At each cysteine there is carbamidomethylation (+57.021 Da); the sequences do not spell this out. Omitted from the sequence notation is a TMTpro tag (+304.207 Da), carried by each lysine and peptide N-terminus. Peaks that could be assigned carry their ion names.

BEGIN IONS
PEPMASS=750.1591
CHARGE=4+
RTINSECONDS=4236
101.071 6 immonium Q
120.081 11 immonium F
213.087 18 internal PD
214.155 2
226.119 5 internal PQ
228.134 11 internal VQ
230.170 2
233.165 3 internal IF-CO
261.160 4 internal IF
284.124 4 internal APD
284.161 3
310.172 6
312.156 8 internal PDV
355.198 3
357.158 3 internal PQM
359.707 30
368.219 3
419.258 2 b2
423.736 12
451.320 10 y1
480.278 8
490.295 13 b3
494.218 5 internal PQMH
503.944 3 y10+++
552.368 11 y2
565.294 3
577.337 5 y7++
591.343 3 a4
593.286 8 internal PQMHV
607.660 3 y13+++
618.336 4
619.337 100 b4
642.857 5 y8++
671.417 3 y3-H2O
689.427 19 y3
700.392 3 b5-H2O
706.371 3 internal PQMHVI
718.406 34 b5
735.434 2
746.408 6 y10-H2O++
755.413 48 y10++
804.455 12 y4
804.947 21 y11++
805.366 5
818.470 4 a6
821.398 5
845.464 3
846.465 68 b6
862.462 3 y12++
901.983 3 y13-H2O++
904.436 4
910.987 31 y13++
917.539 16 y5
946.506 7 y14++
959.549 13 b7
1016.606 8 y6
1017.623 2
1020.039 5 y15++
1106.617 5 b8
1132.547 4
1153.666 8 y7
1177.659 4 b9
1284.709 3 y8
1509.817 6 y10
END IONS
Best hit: GGAEVQIFAPDVPQMHVIDHTK
Match probability: 99%
Mods: only the fixed ones
Theoretical neutral mass: 2996.6039 Da
Precursor error: +1.1 ppm
Matched intensity: 85%
Bonds covered: 19 of 21
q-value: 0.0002
Precursor neutral mass: 2996.607 Da
Order not fixed by the main ion series: G1-G2, P13-Q14

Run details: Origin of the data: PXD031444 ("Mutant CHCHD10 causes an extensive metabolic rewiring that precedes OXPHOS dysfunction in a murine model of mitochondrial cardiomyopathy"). This one is from Mus musculus. enzyme=trypsin. The instrument in this experiment was Orbitrap Fusion Lumos; ions were fragmented by HCD.